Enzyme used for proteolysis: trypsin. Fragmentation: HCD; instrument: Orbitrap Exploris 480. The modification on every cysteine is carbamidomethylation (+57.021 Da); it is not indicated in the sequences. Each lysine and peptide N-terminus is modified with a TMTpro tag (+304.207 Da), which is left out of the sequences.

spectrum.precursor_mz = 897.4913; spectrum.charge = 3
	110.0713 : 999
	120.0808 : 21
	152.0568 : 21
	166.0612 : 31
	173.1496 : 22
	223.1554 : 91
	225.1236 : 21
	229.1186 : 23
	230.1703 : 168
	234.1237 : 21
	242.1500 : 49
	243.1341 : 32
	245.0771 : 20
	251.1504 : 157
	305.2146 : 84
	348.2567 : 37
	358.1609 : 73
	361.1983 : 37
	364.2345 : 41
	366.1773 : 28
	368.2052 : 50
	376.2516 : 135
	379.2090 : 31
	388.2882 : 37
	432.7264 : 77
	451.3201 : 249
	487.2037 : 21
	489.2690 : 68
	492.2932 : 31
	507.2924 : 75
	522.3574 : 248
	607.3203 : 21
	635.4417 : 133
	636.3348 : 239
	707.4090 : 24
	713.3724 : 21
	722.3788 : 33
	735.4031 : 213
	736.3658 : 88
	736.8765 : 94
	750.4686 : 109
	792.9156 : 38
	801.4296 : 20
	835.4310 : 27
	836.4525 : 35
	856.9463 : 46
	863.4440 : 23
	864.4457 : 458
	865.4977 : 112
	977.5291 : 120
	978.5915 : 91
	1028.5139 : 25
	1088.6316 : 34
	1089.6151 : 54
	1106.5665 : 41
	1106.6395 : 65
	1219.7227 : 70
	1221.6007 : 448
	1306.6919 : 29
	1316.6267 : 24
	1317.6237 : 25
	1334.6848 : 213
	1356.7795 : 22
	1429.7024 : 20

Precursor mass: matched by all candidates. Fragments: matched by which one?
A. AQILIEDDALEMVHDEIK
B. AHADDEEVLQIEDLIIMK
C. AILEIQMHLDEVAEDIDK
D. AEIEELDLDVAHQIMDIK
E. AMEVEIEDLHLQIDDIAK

E.

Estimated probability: 0.99
Peak assignments: 451.3201 y1; 522.3574 y2; 635.4417 y3; 750.4686 y4; 865.4977 y5; 1106.6395 y7; 1219.7227 y8; 1356.7795 y9; 376.2516 b1; 507.2924 b2; 636.3348 b3; 735.4031 b4; 864.4457 b5; 977.5291 b6; 1106.5665 b7; 1221.6007 b8; 1334.6848 b9; 792.9156 b11++; 856.9463 b12++; 1028.5139 b15++; 1088.6316 y7-H2O; 1089.6151 y7-NH3; 348.2567 a1; 707.4090 a4; 836.4525 a5; 1306.6919 a9; 223.1554 internal LH-CO; 225.1236 internal EI-H2O; 229.1186 internal EV; 242.1500 internal LQ; 243.1341 internal EI; 245.0771 internal ED; 251.1504 internal LH; 358.1609 internal EVE; 364.2345 internal LHL; 366.1773 internal DLH; 379.2090 internal HLQ; 487.2037 internal EIED; 492.2932 internal LHLQ; 110.0713 imm H; 305.2146 tag ion